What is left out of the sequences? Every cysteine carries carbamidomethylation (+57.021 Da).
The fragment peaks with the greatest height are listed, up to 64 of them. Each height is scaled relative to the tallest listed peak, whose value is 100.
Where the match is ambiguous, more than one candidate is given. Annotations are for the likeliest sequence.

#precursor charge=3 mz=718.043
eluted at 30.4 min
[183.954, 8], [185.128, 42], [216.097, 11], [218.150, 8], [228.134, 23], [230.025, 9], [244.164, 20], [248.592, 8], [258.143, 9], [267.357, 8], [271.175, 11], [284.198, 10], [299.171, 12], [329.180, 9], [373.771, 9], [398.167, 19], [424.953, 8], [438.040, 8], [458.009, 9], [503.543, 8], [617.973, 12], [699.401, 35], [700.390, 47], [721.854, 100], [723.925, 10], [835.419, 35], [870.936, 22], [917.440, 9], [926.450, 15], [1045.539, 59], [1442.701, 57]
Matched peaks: [(218.150, "y2+"), (1045.539, "y9+"), (1442.701, "y13+"), (721.854, "y13++"), (835.419, "y16++"), (870.936, "y17++"), (185.128, "b2+"), (284.198, "b3+"), (926.450, "y18-NH3++"), (228.134, "VQ internal"), (299.171, "AVQ internal"), (398.167, "PNGE internal")]
Proposed sequence: IAVQAGGIPNGEPGERPQYAK
Reliability: 0.90
Chemical formula: C94H150N28O30 | Calculated monoisotopic mass: 2151.1073 Da | Intensity explained: 62% | Cleavages seen: 7 of 20 | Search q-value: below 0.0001 | Source protein: VOC domain-containing protein (CTHT_0042060, G0SAF2) | Order not shown by the fragments: I1-A2, G6-I8, P9-E12, P13-Y19, A20-K21

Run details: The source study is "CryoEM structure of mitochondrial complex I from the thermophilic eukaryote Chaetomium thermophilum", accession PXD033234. Material from Thermochaetoides thermophila was analysed. Conditions of this sample: material: purified mitochondrial complex I. Proteolysis was carried out with trypsin. The fragmentation method was HCD, and the measurements were made on Orbitrap Fusion Lumos.